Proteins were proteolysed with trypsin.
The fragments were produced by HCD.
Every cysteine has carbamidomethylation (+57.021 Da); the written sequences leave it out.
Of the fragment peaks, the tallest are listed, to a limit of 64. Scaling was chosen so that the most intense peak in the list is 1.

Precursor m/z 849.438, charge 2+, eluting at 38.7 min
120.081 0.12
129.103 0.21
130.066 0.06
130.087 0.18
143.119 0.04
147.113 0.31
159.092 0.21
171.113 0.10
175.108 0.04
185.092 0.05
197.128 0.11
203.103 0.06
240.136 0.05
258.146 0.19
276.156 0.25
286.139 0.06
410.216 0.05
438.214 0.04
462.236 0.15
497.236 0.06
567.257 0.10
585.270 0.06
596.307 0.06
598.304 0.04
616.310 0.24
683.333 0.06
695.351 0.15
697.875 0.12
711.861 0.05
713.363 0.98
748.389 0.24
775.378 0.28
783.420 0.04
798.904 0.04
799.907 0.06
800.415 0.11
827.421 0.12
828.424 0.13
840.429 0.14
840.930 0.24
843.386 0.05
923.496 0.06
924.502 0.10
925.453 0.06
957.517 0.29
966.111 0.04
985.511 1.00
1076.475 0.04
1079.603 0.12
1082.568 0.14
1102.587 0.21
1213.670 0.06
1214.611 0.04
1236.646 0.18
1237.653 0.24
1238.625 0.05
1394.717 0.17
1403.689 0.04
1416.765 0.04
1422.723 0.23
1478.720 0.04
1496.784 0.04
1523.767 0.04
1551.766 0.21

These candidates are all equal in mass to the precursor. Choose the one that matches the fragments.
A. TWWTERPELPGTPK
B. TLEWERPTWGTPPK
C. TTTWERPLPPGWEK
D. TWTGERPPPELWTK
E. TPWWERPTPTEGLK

Option C: TTTWERPLPPGWEK. b and y ions matched: 3 for A, 3 for B, 19 for C, 4 for D and 3 for E.

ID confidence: very strong, 99%
Peak identities: 985.511 b8; 713.363 y6; 147.113 y1; 957.517 a8; 775.378 b6; 276.156 y2; 616.310 y5; 1237.653 b11 13C; 840.930 prec-NH3++; 748.389 y12++; 1422.723 b12; 1551.766 b13; 129.103 y1-H2O; 159.092 imm(W); 258.146 y2-H2O; 1236.646 b11; 130.087 y1-NH3; 1394.717 y11; 462.236 y3; 695.351 y6-H2O; 840.429 prec-H2O++; 1082.568 b9; 1079.603 y9; 697.875 y11++; 567.257 internal-PPGWE; 203.103 b2; 286.139 b3-H2O; 596.307 y10-NH3++; 923.496 y8; 185.092 b2-H2O; 711.861 b12++; 798.904 y13++; 1523.767 a13; 598.304 y5-H2O; 175.108 a2; 438.214 internal-PPGW